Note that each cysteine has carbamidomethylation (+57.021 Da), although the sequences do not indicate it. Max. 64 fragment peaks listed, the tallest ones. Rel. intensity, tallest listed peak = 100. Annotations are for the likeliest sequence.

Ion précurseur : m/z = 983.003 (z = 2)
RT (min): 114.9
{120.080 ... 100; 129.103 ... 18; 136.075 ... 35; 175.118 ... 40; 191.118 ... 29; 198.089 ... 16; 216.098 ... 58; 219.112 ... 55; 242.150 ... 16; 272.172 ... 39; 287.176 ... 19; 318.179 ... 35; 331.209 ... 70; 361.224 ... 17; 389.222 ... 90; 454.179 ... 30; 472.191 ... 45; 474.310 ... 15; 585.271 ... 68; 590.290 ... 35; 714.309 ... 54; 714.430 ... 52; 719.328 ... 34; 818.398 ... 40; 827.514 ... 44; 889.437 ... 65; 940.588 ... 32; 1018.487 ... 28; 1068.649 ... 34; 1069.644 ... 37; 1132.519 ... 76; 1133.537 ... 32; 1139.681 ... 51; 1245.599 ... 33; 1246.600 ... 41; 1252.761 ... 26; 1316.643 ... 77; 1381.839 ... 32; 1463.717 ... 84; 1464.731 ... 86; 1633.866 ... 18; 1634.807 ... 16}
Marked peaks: 175.12 y1 +R; 331.21 y3 +VG; 590.29 y6 +SGD; 719.33 y7 +E; 818.40 y8 +V; 889.44 y9 +A; 1018.49 y10 +E; 1132.52 y11 +N; 1245.60 y12 +I; 1316.64 y13 +A; 1463.72 y14 +F; 219.11 b2 +FA; 389.22 b4 +LG; 1634.81 b16; 191.12 a2; 361.22 a4; 242.15 int. ALG; 318.18 int. GIF; 120.08 F immonium; 1246.60 y12 M+1; 1464.73 y14 M+1
Interpretation: FALGIFAINEAVESGDVGR 99%
Mods: none; Formula: C88H137N23O28; Calculated monoisotopic mass: 1964.0003 Da; Explained intensity: 59%; Bonds covered: 13 of 18; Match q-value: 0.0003; Source protein: IQ motif containing GTPase activating protein 1 (Iqgap1, A0A8I6AJK7); Organism: Rattus norvegicus; Precursor neutral mass: 1963.991 Da; Residues the ladder does not order: F1-A2, L3-G4, S14-D16, V17-G18

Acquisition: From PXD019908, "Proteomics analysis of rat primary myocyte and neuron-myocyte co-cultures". The origin of the sample is Rattus norvegicus. The sample: material: neonatal cardiomyocyte and sympathetic neuron co-culture cells; treatment: co-culture with sympathetic stellate neurons. The digest was prepared with trypsin. Acquisition was done on Q Exactive.